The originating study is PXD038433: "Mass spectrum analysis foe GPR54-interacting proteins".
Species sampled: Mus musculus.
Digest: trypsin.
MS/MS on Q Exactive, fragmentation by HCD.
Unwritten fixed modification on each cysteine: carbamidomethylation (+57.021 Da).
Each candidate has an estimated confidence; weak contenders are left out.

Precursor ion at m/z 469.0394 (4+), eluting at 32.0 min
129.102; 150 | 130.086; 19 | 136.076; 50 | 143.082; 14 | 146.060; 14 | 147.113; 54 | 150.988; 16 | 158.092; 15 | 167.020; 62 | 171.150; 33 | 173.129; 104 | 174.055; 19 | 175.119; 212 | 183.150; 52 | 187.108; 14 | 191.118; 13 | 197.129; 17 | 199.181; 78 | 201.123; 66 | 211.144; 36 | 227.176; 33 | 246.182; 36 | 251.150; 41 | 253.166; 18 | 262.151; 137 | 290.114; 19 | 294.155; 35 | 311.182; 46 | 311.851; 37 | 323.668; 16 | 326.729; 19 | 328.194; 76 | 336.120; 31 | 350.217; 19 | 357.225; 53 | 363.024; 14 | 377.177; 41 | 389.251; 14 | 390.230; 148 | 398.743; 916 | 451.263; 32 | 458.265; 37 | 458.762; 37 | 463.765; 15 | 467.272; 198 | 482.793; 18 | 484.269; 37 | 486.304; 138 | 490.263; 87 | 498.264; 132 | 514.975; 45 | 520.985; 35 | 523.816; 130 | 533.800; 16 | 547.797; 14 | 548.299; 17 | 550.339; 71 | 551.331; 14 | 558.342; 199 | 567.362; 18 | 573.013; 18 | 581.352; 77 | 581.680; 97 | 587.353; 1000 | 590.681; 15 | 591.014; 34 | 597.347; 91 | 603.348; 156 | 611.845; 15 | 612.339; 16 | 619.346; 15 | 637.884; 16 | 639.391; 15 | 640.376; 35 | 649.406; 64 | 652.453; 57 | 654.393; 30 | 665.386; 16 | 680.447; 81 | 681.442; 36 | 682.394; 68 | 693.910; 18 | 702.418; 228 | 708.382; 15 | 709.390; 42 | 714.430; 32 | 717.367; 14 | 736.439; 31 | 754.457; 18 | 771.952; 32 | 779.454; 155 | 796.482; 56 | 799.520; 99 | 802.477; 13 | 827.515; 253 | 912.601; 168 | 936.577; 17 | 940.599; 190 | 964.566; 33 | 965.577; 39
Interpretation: LSLRPIFLHPGRPLTR - confident
Chemical formula: C87H145N27O19
Error: +4.0 ppm
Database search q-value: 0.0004
Precursor neutral mass: 1872.128 Da
Assigned peaks: 175.119: y1, 389.251: y3, 486.304: y4, 350.217: y6 2+, 796.482: y7, 398.743: y7 2+, 467.272: y8 2+, 311.851: y8 3+, 523.816: y9 2+, 597.347: y10 2+, 702.418: y12 2+, 558.342: y14 3+, 587.353: y15 3+, 201.123: b2, 567.362: b5, 680.447: b6, 827.515: b7, 940.599: b8, 158.092: y1-NH3, 682.394: y6-NH3, 779.454: y7-NH3, 390.230: y7-NH3 2+, 458.265: y8-H2O 2+, 458.762: y8-NH3 2+, 693.910: y12-NH3 2+, 771.952: y13-NH3 2+, 550.339: b5-NH3, 173.129: a2, 652.453: a6, 799.520: a7, 912.601: a8, 183.150: int PI-CO, 211.144: int PI, 251.150: int LH, 311.182: int PGR, 357.225: int SLR